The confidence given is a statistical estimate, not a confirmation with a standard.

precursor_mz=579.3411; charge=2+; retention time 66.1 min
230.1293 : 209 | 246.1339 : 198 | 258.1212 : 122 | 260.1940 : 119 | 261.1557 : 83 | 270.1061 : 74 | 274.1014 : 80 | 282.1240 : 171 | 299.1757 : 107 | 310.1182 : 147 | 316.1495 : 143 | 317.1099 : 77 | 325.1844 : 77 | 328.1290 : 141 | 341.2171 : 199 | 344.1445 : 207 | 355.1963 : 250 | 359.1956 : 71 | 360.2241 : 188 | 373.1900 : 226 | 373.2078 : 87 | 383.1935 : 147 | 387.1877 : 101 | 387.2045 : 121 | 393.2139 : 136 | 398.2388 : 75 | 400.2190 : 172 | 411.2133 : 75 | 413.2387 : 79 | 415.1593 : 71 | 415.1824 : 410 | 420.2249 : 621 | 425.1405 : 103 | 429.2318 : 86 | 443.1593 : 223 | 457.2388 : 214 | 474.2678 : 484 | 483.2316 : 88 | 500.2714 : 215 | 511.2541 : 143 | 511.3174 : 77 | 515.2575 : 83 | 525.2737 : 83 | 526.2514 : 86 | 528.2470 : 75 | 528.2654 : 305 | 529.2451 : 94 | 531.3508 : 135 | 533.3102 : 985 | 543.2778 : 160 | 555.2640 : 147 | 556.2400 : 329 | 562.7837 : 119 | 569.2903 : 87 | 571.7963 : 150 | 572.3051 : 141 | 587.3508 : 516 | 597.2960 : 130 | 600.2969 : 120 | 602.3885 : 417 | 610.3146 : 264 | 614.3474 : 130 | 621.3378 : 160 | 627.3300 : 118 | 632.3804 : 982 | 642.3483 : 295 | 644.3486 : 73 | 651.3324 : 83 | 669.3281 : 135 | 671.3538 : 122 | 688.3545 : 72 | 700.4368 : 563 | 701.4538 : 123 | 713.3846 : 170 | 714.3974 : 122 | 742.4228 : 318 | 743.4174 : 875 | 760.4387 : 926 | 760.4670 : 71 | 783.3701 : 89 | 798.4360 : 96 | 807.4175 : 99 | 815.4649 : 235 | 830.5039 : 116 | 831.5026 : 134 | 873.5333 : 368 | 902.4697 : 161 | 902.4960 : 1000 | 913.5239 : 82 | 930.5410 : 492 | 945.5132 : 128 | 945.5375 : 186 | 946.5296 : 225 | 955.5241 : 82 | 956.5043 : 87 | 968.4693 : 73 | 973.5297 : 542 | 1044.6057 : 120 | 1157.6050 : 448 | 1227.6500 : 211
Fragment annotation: y6+ (602.3885), y5+ (531.3508), y9+ (945.5132), y7+ (701.4538), y10+ (1044.6057), b6+ (627.3300), y8+ (830.5039)
Candidates:
* IVDEVAIIASK (confidence 0.90)
Modifications: none
Chemical formula: C52H92N12O17
Mass error: -2.3 ppm
Bonds covered: 6 of 10
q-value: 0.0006
Observed mass: 1156.668 Da
Another precursor seems to contribute: WASDLLNVNK [z=2] - y2+ (261.1557), y3+ (360.2241), y4+ (474.2678), y5+ (587.3508), y6+ (700.4368), y7+ (815.4649), y8+ (902.4960), y9+ (973.5297)

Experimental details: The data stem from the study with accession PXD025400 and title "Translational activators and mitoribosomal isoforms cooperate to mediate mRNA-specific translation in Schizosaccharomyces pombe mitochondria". Sampled organism(s): Schizosaccharomyces pombe 927. Sample details: material: mitochondria; extract: anti-cMyc immunoprecipitate. Digestion protease: trypsin. Measured on timsTOF Pro.